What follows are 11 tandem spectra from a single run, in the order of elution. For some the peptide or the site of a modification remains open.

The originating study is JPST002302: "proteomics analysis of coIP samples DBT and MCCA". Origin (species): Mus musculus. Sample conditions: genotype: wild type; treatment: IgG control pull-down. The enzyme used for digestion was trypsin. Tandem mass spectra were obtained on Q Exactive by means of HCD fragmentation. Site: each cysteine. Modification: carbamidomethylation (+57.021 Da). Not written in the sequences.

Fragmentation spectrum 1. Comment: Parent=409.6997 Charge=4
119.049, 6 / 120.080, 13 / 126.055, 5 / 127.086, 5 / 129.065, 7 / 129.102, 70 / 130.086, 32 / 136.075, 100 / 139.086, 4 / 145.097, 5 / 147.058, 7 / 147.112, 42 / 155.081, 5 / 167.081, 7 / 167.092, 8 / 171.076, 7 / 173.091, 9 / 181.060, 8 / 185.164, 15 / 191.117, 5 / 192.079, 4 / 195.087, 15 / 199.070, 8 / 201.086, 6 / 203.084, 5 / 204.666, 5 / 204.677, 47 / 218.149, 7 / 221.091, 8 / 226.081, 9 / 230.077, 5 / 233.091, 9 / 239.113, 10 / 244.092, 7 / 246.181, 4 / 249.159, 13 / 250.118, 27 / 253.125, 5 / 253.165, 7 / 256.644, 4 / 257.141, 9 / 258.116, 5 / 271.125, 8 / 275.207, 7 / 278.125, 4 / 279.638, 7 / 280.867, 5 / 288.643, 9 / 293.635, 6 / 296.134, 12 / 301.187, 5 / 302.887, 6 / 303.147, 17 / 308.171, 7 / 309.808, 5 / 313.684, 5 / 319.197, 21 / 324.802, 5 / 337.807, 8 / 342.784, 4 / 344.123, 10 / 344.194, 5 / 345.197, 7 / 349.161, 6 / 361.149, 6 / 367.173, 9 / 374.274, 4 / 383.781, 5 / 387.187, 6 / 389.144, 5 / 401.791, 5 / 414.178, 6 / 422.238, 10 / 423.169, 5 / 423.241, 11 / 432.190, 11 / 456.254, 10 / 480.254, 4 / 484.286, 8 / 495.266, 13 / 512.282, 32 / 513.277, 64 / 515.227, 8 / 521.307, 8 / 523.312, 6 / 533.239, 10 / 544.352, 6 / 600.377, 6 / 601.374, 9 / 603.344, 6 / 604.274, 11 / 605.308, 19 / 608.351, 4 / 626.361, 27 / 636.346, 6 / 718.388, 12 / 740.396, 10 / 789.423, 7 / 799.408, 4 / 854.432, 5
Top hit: (carb)-MKETAENYLGHTAK (confidence 85%)
Backbone bonds with an ion: 11 of 13; Source protein: Stress-70 protein, mitochondrial (Hspa9, P38647)
Ion assignments:
  147.112 y_1
  218.149 y_2
  319.197 y_3
  456.254 y_4
  513.277 y_5
  257.141 y_5²⁺
  626.361 y_6
  313.684 y_6²⁺
  789.423 y_7
  303.147 b_2
  432.190 b_3
  533.239 b_4
  604.274 b_5
  129.102 y_1-H2O
  130.086 y_1-NH3
  301.187 y_3-H2O
  495.266 y_5-H2O
  608.351 y_6-H2O
  414.178 b_3-H2O
  515.227 b_4-H2O
  258.116 b_4-H2O²⁺
  293.635 b_5-H2O²⁺
  147.058 a_1
  278.125 internal GHT-H2O
  296.134 internal GHT
  308.171 internal LGH
  367.173 internal GHTA
  136.075 immonium Y

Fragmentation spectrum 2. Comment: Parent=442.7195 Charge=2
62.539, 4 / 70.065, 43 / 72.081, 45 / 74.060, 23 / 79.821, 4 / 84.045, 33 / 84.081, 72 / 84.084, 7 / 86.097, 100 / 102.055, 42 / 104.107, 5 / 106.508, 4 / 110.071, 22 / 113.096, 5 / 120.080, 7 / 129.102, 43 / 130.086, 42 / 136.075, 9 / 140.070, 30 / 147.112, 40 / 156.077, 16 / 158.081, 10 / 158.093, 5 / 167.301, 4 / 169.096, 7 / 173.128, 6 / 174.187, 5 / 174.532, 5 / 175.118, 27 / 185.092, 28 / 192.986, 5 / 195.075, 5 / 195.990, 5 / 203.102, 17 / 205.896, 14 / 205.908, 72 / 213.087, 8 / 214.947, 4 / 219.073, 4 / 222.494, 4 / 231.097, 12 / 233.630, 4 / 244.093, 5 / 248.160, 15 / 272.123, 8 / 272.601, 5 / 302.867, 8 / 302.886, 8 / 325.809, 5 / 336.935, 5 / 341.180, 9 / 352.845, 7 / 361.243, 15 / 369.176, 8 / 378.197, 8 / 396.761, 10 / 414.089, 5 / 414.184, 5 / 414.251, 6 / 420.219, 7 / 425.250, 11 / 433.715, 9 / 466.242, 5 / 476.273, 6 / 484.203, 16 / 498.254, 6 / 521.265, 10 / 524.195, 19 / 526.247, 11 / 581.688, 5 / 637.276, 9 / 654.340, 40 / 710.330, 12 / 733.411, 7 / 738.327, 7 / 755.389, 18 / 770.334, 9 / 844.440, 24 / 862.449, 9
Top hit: ETGVDLTK + a sodium ion in place of a proton (+21.982 Da) (site open) (confidence 90%)
Source protein: Stress-70 protein, mitochondrial (Hspa9, P38647)
Ion assignments:
  147.112 y_1
  248.160 y_2
  361.243 y_3
  498.254 y_4
  654.340 y_6
  755.389 y_7
  378.197 y_7²⁺
  231.097 b_2
  524.195 b_5
  637.276 b_6
  738.327 b_7
  129.102 y_1-H2O
  130.086 y_1-NH3
  213.087 b_2-H2O
  369.176 b_4-H2O
  102.055 a_1
  203.102 a_2
  710.330 a_7
  433.715 precursor-H2O²⁺
  72.081 immonium V
  74.060 immonium T
  84.045 immonium E-H2O
  84.081 immonium K-NH3
  86.097 immonium L/I

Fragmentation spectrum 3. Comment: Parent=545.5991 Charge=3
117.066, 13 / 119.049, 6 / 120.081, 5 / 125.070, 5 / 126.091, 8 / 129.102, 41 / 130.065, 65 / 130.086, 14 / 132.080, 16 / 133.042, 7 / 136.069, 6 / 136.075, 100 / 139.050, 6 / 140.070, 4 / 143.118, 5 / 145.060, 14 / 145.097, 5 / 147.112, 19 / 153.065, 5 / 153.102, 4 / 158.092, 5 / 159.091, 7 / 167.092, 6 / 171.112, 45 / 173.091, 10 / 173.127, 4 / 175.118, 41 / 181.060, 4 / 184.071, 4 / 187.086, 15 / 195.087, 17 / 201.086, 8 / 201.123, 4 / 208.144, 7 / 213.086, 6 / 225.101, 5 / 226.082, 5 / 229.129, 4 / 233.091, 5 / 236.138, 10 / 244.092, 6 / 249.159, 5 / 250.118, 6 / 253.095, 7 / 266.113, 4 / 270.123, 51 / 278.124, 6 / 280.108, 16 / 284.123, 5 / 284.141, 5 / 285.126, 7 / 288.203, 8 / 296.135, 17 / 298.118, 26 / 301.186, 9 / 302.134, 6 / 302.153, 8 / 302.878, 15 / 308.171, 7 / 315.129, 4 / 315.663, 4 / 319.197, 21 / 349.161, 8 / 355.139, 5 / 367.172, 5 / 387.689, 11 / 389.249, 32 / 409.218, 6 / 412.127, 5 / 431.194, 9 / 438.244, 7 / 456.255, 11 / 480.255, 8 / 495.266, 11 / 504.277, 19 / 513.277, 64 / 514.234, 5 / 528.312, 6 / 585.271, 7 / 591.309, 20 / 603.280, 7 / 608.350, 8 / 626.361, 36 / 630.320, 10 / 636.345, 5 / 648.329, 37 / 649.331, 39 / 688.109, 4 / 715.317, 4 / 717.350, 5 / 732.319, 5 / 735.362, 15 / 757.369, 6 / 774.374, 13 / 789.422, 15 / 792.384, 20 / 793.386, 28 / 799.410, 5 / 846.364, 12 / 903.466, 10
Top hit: (+26)-M(ox)KETAENYLGHTAK (confidence 90%)
Backbone bonds with an ion: 10 of 13; Source protein: Stress-70 protein, mitochondrial (Hspa9, P38647)
Ion assignments:
  147.112 y_1
  319.197 y_3
  456.255 y_4
  513.277 y_5
  626.361 y_6
  789.422 y_7
  903.466 y_8
  302.153 b_2
  431.194 b_3
  603.280 b_5
  732.319 b_6
  846.364 b_7
  129.102 y_1-H2O
  130.086 y_1-NH3
  201.123 y_2-NH3
  301.186 y_3-H2O
  438.244 y_4-H2O
  495.266 y_5-H2O
  608.350 y_6-H2O
  284.141 b_2-H2O
  285.126 b_2-NH3
  514.234 b_4-H2O
  585.271 b_5-H2O
  278.124 internal GHT-H2O
  284.123 internal ETA-H2O
  296.135 internal GHT
  302.134 internal ETA
  308.171 internal LGH
  315.129 internal AEN
  367.172 internal GHTA
  409.218 internal LGHT
  136.075 immonium Y

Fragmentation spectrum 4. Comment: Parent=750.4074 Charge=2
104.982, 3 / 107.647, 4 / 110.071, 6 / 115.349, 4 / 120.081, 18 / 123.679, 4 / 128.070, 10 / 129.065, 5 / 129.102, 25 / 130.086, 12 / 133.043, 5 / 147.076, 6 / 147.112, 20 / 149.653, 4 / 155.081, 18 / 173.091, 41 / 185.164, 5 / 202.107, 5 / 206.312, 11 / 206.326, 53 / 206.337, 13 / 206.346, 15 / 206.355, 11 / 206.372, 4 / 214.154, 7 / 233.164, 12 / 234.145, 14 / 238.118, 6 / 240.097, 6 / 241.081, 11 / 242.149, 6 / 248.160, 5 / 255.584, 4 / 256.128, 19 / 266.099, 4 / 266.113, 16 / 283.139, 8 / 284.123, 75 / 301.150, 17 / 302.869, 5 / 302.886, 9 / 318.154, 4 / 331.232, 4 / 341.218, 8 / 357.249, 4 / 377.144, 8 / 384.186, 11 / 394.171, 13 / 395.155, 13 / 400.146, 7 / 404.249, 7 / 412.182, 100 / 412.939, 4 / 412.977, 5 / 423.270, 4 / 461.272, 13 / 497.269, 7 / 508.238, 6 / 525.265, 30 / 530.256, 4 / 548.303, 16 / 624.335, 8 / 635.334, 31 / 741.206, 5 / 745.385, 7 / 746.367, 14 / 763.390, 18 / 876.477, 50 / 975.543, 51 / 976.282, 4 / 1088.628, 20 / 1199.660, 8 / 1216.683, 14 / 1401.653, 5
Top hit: (+26)-EQQIVIQSSGGLSK (confidence 85%)
Backbone bonds with an ion: 11 of 13; Source protein: Stress-70 protein, mitochondrial (Hspa9, P38647)
Ion assignments:
  147.112 y_1
  234.145 y_2
  404.249 y_4
  461.272 y_5
  548.303 y_6
  635.334 y_7
  763.390 y_8
  876.477 y_9
  975.543 y_10
  1088.628 y_11
  1216.683 y_12
  284.123 b_2
  412.182 b_3
  525.265 b_4
  624.335 b_5
  129.102 y_1-H2O
  130.086 y_1-NH3
  745.385 y_8-H2O
  746.367 y_8-NH3
  1199.660 y_12-NH3
  266.113 b_2-H2O
  394.171 b_3-H2O
  395.155 b_3-NH3
  508.238 b_4-NH3
  128.070 a_1
  256.128 a_2
  384.186 a_3
  497.269 a_4
  214.154 internal QI-CO
  242.149 internal QI
  341.218 internal QIV

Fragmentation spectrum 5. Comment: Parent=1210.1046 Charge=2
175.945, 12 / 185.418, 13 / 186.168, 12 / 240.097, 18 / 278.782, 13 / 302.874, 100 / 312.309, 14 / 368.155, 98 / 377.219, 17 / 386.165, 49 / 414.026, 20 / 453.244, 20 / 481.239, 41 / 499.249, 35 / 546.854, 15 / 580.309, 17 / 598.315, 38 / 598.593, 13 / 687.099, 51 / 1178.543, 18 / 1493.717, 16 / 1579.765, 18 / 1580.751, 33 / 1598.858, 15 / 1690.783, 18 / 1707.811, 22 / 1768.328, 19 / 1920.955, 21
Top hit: EQQIVIQSSGGLSKDDIEN(deam)MVK (confidence 75%)
Ion assignments:
  377.219 y_3
  1493.717 y_14
  1580.751 y_15
  1920.955 y_18
  386.165 b_3
  499.249 b_4
  598.315 b_5
  1690.783 y_16-H2O
  240.097 b_2-H2O
  368.155 b_3-H2O
  481.239 b_4-H2O
  580.309 b_5-H2O

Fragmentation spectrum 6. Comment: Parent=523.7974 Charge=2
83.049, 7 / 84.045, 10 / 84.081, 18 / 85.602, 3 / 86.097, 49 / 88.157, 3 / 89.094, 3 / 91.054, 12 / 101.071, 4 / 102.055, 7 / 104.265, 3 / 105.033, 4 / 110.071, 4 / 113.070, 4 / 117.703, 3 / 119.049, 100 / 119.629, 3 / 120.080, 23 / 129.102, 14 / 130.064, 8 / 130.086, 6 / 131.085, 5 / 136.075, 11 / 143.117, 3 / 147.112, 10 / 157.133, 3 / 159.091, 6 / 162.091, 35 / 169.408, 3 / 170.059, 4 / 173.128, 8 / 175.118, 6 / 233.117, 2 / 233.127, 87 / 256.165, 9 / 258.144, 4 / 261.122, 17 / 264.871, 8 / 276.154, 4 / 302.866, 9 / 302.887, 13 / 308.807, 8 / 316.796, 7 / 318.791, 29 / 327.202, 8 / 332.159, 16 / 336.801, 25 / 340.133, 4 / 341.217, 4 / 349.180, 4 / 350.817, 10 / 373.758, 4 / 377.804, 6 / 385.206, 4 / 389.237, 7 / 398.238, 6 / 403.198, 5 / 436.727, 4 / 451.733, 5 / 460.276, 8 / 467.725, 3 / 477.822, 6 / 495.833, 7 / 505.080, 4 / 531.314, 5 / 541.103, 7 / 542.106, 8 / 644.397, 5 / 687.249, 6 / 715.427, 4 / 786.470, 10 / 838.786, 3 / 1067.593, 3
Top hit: (+26)-AYAALAALEK (confidence 85%)
Backbone bonds with an ion: 8 of 9; Source protein: Interleukin enhancer-binding factor 3 (Ilf3, Q9Z1X4)
Ion assignments:
  147.112 y_1
  276.154 y_2
  389.237 y_3
  460.276 y_4
  531.314 y_5
  644.397 y_6
  715.427 y_7
  786.470 y_8
  261.122 b_2
  332.159 b_3
  403.198 b_4
  129.102 y_1-H2O
  130.086 y_1-NH3
  258.144 y_2-H2O
  233.127 a_2
  256.165 internal AAL
  327.202 internal AALA
  385.206 internal AALE
  84.045 immonium E-H2O
  84.081 immonium K-NH3
  86.097 immonium L/I
  102.055 immonium E
  136.075 immonium Y

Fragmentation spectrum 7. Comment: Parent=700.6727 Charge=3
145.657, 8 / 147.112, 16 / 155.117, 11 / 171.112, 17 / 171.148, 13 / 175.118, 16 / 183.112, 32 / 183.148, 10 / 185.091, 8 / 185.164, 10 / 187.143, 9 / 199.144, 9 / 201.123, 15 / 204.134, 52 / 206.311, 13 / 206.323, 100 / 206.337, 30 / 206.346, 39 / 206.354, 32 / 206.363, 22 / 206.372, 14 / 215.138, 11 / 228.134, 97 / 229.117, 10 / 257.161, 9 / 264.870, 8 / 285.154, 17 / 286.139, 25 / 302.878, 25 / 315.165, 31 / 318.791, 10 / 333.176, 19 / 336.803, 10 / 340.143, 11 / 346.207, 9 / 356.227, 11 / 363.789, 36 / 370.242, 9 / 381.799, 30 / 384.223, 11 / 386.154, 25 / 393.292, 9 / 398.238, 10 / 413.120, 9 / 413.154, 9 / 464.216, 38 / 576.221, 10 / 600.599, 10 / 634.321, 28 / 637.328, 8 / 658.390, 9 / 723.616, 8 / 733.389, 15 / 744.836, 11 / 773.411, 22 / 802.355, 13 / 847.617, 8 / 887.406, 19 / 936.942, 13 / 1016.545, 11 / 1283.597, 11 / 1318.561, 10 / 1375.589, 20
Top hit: not identified

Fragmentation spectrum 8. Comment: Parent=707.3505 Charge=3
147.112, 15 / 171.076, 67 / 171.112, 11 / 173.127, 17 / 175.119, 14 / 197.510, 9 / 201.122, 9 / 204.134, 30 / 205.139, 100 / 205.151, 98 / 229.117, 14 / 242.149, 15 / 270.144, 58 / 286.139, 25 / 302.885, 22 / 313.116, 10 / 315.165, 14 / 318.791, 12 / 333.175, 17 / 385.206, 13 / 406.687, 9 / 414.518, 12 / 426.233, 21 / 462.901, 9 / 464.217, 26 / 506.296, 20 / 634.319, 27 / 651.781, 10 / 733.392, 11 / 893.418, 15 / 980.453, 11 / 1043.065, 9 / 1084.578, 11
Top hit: (ac)-GAVVGIDLGTTNSCVAVMEGK (confidence 90%)
Backbone bonds with an ion: 11 of 20; Source protein: Stress-70 protein, mitochondrial (Hspa9, P38647)
Ion assignments:
  147.112 y_1
  204.134 y_2
  333.175 y_3
  464.217 y_4
  634.319 y_6
  733.392 y_7
  893.418 y_8
  980.453 y_9
  171.076 b_2
  270.144 b_3
  426.233 b_5
  315.165 y_3-H2O
  242.149 a_3
  171.112 internal AV
  201.122 internal ID-CO
  229.117 internal ID
  286.139 internal GID
  385.206 internal VGID

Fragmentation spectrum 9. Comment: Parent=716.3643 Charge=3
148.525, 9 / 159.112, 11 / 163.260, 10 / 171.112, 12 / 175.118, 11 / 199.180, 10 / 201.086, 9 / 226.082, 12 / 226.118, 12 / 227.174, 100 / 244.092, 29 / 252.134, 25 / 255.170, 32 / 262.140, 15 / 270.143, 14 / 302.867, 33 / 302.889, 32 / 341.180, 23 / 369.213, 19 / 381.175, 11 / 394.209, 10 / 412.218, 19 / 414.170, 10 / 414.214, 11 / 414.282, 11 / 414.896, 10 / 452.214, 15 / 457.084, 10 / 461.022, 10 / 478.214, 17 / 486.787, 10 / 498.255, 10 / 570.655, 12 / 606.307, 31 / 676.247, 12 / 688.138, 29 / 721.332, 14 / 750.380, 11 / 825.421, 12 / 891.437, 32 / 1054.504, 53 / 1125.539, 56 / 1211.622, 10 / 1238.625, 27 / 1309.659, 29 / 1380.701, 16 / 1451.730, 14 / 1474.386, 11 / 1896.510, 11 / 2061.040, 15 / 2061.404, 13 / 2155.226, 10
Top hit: (ac)-VINEPTAAALAYGLDKSEDK (confidence 85%)
Backbone bonds with an ion: 14 of 19; Source protein: Stress-70 protein, mitochondrial (Hspa9, P38647)
Ion assignments:
  262.140 y_2
  478.214 y_4
  606.307 y_5
  721.332 y_6
  891.437 y_8
  1054.504 y_9
  1125.539 y_10
  1238.625 y_11
  1309.659 y_12
  1380.701 y_13
  1451.730 y_14
  825.421 y_16²⁺
  255.170 b_2
  369.213 b_3
  498.255 b_4
  227.174 a_2
  171.112 internal GL
  226.082 internal NE-H2O
  244.092 internal NE
  252.134 internal PTA-H2O
  270.143 internal PTA
  341.180 internal PTAA
  412.218 internal PTAAA

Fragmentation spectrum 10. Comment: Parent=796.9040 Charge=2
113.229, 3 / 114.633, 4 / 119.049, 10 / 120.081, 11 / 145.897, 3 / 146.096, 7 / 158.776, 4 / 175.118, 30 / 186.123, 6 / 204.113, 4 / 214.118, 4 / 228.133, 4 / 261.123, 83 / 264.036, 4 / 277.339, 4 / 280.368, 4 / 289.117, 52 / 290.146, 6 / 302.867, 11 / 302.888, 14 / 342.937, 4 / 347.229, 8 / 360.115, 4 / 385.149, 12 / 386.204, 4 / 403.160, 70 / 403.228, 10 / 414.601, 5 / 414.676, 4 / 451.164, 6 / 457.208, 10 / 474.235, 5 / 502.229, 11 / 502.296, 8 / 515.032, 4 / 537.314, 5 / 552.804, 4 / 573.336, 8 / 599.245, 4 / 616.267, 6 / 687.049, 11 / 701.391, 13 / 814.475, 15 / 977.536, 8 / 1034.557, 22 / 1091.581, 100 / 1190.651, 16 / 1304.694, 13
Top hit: (+26)-DFNVGGYIQAVLDR (confidence 75%)
Ion assignments:
  175.118 y_1
  290.146 y_2
  403.228 y_3
  502.296 y_4
  573.336 y_5
  701.391 y_6
  814.475 y_7
  977.536 y_8
  1034.557 y_9
  1091.581 y_10
  1190.651 y_11
  1304.694 y_12
  289.117 b_2
  403.160 b_3
  502.229 b_4
  616.267 b_6
  386.204 y_3-NH3
  385.149 b_3-H2O
  599.245 b_6-NH3
  261.123 a_2
  474.235 a_4
  186.123 internal NV-CO
  214.118 internal NV
  120.081 immonium F

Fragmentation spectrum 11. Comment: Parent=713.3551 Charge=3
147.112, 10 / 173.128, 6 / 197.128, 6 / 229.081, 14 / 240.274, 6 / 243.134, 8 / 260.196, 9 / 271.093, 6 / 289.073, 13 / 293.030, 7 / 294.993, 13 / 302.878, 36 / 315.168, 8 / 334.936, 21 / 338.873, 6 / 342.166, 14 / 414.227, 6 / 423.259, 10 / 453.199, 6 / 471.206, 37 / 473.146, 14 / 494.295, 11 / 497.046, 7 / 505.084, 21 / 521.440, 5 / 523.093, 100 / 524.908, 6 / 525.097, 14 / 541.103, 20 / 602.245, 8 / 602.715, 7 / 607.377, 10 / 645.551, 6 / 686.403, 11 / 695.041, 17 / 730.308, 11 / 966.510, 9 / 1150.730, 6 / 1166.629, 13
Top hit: (ac)-ADLEMQIESLTEELAYLK (confidence 90%)
Backbone bonds with an ion: 12 of 17; Source protein: Keratin, type I cytoskeletal 10 (KRT10, P13645)
Ion assignments:
  147.112 y_1
  260.196 y_2
  423.259 y_3
  494.295 y_4
  607.377 y_5
  966.510 y_8
  1166.629 y_10
  229.081 b_2
  342.166 b_3
  471.206 b_4
  602.245 b_5
  730.308 b_6
  453.199 b_4-H2O